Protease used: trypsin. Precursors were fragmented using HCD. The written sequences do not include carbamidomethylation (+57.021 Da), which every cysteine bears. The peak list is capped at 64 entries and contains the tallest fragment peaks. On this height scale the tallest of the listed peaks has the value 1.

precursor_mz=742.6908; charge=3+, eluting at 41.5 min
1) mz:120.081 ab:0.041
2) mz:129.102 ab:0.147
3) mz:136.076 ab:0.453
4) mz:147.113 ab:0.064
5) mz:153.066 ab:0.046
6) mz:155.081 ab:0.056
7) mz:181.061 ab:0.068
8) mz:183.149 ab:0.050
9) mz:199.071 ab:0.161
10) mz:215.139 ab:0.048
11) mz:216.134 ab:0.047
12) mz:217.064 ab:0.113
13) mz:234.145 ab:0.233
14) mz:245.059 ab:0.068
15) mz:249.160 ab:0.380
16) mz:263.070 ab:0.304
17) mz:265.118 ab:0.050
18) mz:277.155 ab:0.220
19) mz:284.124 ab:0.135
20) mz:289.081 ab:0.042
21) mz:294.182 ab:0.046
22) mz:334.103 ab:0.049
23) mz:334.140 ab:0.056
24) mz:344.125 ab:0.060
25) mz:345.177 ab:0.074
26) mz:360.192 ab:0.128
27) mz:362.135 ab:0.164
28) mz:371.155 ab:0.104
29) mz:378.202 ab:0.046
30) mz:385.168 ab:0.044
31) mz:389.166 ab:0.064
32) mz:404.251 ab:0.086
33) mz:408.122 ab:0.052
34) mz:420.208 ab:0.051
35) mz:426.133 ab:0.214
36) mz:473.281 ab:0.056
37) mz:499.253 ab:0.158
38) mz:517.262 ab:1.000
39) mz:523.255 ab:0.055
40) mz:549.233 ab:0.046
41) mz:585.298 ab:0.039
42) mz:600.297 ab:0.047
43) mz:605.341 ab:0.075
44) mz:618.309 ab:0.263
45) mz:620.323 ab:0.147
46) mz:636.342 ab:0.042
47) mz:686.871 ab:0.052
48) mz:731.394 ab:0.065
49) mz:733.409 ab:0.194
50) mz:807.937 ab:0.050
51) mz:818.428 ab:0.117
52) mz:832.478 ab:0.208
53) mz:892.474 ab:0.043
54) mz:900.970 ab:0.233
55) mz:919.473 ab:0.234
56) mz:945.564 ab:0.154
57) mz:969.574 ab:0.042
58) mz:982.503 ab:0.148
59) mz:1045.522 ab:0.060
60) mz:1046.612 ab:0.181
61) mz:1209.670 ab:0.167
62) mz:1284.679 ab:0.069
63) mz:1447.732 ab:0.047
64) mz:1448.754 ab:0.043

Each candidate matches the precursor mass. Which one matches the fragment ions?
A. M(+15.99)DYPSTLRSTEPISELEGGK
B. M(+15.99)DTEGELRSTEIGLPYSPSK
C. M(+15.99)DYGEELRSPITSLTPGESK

C = M(+15.99)DYGEELRSPITSLTPGESK. The b and y ions that match come to 5 for A, 4 for B and 15 for C.

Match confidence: 0.99
Ion assignments: {"y1-18": 129.10, "Imm-Y": 136.08, "y1": 147.11, "int. PG": 155.08, "b2-64": 199.07, "int. IT": 215.14, "y2-18": 216.13, "y2": 234.15, "b2-18": 245.06, "b2": 263.07, "int. PGE": 284.12, "y3-18": 345.18, "b3-64": 362.14, "int. PGES": 371.16, "b3-18": 408.12, "y4": 420.21, "b3": 426.13, "y5-18": 499.25, "y5": 517.26, "b9^2": 549.23, "y6-18": 600.30, "y6": 618.31, "y13^2": 686.87, "y7": 731.39, "y15^2": 807.94, "y8": 818.43, "y17^2": 900.97, "y9": 919.47, "y18^2": 982.50}